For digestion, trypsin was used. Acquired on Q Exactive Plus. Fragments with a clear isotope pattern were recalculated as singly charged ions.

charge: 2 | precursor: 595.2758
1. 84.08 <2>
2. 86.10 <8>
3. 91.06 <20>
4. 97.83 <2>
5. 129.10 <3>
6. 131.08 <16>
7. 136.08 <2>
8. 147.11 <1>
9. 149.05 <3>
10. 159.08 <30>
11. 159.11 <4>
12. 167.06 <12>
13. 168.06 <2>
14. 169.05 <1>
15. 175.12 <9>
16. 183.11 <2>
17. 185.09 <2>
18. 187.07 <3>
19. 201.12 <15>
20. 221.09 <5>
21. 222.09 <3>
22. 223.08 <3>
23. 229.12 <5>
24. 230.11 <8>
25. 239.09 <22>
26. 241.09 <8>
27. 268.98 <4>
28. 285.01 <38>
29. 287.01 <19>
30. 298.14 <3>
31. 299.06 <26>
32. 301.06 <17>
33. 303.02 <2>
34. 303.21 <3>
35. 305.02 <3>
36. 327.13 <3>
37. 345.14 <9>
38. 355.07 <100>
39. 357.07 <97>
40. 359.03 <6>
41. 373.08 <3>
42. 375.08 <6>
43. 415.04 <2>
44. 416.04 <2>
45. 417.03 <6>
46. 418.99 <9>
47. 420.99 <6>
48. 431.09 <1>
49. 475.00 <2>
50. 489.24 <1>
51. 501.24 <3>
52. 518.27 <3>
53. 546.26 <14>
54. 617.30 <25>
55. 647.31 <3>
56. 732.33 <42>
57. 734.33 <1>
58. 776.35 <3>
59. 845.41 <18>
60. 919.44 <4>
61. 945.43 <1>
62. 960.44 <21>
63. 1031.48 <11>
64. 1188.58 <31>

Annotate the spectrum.
86.10 imm L/I | 131.08 a2 | 159.08 b2 | 175.12 y1 | 230.11 b3 | 327.13 b4-H2O | 345.14 b4 | 489.24 y4 | 546.26 y5 | 617.30 y6 | 732.33 y7 | 845.41 y8 | 960.44 y9 | 1031.48 y10

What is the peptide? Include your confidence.
SAADLDAGNAER
Confidence: 0.99

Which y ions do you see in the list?
y1, y4, y5, y6, y7, y8, y9 and y10.

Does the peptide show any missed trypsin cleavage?
Missed cleavages: none.